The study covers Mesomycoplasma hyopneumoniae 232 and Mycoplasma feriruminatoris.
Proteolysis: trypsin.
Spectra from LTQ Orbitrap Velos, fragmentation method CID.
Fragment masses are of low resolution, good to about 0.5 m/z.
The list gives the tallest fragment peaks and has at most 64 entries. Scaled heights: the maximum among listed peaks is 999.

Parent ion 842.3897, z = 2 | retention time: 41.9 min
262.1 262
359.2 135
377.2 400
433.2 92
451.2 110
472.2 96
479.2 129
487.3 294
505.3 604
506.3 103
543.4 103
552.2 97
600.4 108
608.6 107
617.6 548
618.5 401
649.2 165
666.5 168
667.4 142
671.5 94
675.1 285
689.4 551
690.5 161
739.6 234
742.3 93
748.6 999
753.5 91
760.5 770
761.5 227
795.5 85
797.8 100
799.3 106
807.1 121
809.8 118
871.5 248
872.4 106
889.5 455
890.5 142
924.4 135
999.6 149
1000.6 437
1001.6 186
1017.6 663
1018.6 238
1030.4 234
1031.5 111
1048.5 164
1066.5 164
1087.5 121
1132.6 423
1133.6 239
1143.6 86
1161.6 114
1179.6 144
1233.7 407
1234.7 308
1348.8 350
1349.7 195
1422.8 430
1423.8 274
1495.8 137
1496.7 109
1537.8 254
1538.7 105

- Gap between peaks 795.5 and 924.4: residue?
  Gap: 128.9 | Match: glutamate (E) | Residue mass: 129.0

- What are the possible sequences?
  STFDTDQEAAIKDDK
Chance of being right: 99%

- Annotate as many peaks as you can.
  262.1: y2+ | 359.2: y3-H2O+ | 377.2: y3+ | 433.2: b4-H2O+ | 451.2: b4+ | 487.3: y4-H2O+ | 505.3: y4+ | 506.3: y4+ isotope | 552.2: b5+ | 600.4: y5-H2O+ | 608.6: y11-H2O++ | 617.6: y11++ | 618.5: y5+ | 649.2: b6-H2O+ | 667.4: b6+ | 671.5: y6-H2O+ | 675.1: y12++ | 689.4: y6+ | 690.5: y6+ isotope | 739.6: y13-H2O++ | 748.6: y13++ | 760.5: y7+ | 761.5: y7+ isotope | 795.5: b7+ | 889.5: y8+ | 890.5: y8+ isotope | 924.4: b8+ | 999.6: y9-H2O+ | 1000.6: y9-NH3+ | 1001.6: y9-NH3+ isotope | 1017.6: y9+ | 1018.6: y9+ isotope | 1048.5: b10-H2O+ | 1066.5: b10+ | 1132.6: y10+ | 1133.6: y10+ isotope | 1161.6: b11-H2O+ | 1179.6: b11+ | 1233.7: y11+ | 1234.7: y11+ isotope | 1348.8: y12+ | 1349.7: y12+ isotope | 1422.8: b13+ | 1423.8: b13+ isotope | 1495.8: y13+ | 1496.7: y13+ isotope | 1537.8: b14+ | 1538.7: b14+ isotope

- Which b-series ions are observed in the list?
  b4, b5, b6, b7, b8, b10, b11, b13 and b14.

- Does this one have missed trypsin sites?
  The sequence shows 1: after K12.

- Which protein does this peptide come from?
  Surface lipoprotein (p65, Q5ZZN0, Mesomycoplasma hyopneumoniae), residues 406 to 420.